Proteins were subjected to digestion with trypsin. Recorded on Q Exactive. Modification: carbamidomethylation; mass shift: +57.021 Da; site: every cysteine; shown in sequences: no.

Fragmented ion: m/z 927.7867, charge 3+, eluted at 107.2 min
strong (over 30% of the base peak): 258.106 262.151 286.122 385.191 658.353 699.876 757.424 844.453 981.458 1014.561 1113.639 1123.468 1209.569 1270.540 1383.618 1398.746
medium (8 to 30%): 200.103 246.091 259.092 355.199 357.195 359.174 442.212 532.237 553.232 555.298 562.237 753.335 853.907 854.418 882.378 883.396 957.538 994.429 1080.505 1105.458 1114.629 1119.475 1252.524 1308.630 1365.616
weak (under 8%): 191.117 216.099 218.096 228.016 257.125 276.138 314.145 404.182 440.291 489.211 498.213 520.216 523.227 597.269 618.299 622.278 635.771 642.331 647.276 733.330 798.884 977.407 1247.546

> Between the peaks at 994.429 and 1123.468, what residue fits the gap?
The spacing comes out at 129.039. That corresponds to glutamate (E), residue mass 129.043.

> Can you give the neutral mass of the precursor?
Neutral mass = 3 × (m/z − 1.00728) = 2780.338 Da.

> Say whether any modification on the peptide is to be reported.
No, none to report.

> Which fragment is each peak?
y2 +SR	262.151
y6	658.353
y7 +V	757.424
y8 +S	844.453
y9 +I	957.538
y10 +G	1014.561
y14	1398.746
y14(2+)	699.876
b2 +EQ	258.106
b5 +GHA	523.227
b9	994.429
b10 +E	1123.468
b10(2+)	562.237
b11 +F	1270.540
b11(2+)	635.771
b12 +I	1383.618
b6-18	618.299
b7-18	733.330
b9-17	977.407
b10-18	1105.458
b10-18(2+)	553.232
b11-18	1252.524
b12-18	1365.616
internal PGM	286.122
internal SVPA	355.199
internal PGMV	385.191
internal PGMVG	442.212
internal PGMVGI	555.298

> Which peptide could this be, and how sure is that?
EQGHAIDDQEFIPGMVGISVPALDSR [very strong, 99%]
Likely also present: GMETEVEVVEGMQFDR/2 at m/z 928.42, with b6 647.276, y6 753.335, y7 882.378, y11 1308.630